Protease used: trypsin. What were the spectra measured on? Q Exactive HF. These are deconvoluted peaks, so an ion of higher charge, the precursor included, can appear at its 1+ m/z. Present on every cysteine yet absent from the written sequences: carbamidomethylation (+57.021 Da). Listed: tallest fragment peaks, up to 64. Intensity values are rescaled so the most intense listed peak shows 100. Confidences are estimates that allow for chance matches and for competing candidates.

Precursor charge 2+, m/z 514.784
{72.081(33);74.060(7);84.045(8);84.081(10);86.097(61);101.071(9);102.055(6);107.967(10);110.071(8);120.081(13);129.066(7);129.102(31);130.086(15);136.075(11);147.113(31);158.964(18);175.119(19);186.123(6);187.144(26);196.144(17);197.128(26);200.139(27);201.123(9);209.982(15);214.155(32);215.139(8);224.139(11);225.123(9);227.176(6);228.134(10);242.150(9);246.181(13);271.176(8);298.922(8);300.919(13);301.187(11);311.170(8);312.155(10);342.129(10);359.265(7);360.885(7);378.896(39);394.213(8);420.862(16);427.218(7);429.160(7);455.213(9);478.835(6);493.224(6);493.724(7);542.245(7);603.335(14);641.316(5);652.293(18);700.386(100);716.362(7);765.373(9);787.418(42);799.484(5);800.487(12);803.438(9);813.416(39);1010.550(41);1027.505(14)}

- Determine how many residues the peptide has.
  Number of residues: 9.

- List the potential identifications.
  QLSPEDIVK
ID confidence: 0.99

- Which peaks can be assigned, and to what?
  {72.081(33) immonium V;74.060(7) unassigned;84.045(8) immonium E-H2O;84.081(10) immonium K-NH3;86.097(61) immonium L/I;101.071(9) a1;102.055(6) immonium E;107.967(10) unassigned;110.071(8) unassigned;120.081(13) unassigned;129.066(7) unassigned;129.102(31) y1-H2O;130.086(15) y1-NH3;136.075(11) unassigned;147.113(31) y1;158.964(18) unassigned;175.119(19) unassigned;186.123(6) unassigned;187.144(26) unassigned;196.144(17) unassigned;197.128(26) unassigned;200.139(27) unassigned;201.123(9) LS internal;209.982(15) unassigned;214.155(32) a2;215.139(8) unassigned;224.139(11) b2-H2O;225.123(9) b2-NH3;227.176(6) unassigned;228.134(10) unassigned;242.150(9) b2;246.181(13) y2;271.176(8) unassigned;298.922(8) unassigned;300.919(13) unassigned;301.187(11) a3;311.170(8) b3-H2O;312.155(10) b3-NH3;342.129(10) PED internal;359.265(7) y3;360.885(7) unassigned;378.896(39) unassigned;394.213(8) y7^2+;420.862(16) unassigned;427.218(7) LSPE internal;429.160(7) SPED internal;455.213(9) PEDI internal;478.835(6) unassigned;493.224(6) unassigned;493.724(7) unassigned;542.245(7) unassigned;603.335(14) y5;641.316(5) unassigned;652.293(18) b6-H2O;700.386(100) y6;716.362(7) unassigned;765.373(9) b7-H2O;787.418(42) y7;799.484(5) unassigned;800.487(12) unassigned;803.438(9) unassigned;813.416(39) unassigned;1010.550(41) unassigned;1027.505(14) unassigned}

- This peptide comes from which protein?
  Putative signal transduction response regulator, receiver domain (NVIE_0132, A0A060HFD6), residues 60 to 68.

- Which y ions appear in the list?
  y1, y2, y3, y5, y6 and y7.

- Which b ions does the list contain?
  b2.

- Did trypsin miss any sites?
  The peptide contains none.